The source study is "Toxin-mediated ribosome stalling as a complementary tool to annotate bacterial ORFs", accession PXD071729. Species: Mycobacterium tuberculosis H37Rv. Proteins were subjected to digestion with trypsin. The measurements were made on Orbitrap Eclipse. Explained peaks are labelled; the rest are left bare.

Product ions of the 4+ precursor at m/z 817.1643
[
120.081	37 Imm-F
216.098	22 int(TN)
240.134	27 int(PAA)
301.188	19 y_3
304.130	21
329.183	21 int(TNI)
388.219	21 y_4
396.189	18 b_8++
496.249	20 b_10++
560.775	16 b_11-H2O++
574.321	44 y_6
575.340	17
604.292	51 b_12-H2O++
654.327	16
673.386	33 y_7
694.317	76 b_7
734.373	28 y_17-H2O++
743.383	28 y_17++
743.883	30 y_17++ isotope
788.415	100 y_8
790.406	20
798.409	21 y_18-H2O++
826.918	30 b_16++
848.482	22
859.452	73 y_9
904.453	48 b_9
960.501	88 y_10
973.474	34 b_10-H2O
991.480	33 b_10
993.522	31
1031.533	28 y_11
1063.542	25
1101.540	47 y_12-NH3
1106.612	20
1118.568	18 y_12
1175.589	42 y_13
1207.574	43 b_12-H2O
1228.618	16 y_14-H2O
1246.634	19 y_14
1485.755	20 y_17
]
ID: AAEHGDLPLSFSVTNIQPAAAGSATADVSVSGPK (confidence 99%)
Chemical formula: C141H225N39O50; Theoretical neutral mass: 3264.6262 Da; Precursor mass error: +0.6 ppm; Bond coverage: 17 of 33; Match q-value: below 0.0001; Protein's organism: Mycobacterium tuberculosis; Neutral mass: 3264.628 Da; Residues whose order the peaks leave open: A1-L7, F11-I16, P18-A20, S29-V30, G32-K34